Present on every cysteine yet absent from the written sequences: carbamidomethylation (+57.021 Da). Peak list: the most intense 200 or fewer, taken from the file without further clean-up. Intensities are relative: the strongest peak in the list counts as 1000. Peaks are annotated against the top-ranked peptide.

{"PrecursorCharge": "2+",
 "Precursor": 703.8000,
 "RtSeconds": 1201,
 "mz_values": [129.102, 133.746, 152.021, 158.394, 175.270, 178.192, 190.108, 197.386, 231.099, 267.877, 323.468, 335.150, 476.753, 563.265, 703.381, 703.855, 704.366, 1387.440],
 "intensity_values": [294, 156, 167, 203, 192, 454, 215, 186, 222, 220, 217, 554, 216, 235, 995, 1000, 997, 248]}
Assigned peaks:
m/z 335.150: y(2) +CR
m/z 563.265: y(4) +ID
m/z 231.099: b(2) +TE
Putative peptide: TESSGSASHIDCR
Estimated confidence: 70%
Neutral mass: 1405.585 Da

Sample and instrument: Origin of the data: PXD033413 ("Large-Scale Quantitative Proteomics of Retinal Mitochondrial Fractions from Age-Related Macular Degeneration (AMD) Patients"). Sample species: Homo sapiens. Sample details: material: retinal pigment epithelium, organelle-enriched fraction; clinical group: early AMD (Minnesota Grading System stage 2). Digestion was done with trypsin. Analysis was carried out on Orbitrap Fusion Lumos.